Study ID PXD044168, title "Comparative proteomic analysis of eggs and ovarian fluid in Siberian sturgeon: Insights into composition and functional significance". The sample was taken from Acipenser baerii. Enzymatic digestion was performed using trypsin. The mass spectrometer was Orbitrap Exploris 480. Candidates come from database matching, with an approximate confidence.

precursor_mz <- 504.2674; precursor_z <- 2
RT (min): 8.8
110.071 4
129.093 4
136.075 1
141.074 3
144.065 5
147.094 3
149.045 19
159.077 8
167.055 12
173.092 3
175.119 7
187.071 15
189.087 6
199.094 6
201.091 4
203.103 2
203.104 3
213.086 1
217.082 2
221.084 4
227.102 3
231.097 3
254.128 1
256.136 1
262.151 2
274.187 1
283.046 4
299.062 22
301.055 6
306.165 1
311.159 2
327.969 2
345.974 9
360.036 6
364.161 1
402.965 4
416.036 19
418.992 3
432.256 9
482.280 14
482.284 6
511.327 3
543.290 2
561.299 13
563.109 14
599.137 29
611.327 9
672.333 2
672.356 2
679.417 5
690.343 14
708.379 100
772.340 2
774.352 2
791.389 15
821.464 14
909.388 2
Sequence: GELPEHAVR
Probability correct: 0.99
Lower-ranked matches: none
PTMs: none | Elemental formula: C43H70N14O14 | Calculated monoisotopic mass: 1006.5196 Da | Matched intensity: 36% | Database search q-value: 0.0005 | Observed mass: 1006.520 Da
Interpreted peaks:
mz,ion
110.071,Imm-H
159.077,a2
175.119,y1
187.071,b2
274.187,y2
306.165,y5^2
364.161,internal PEH
482.284,y4
611.327,y5
708.379,y6
821.464,y7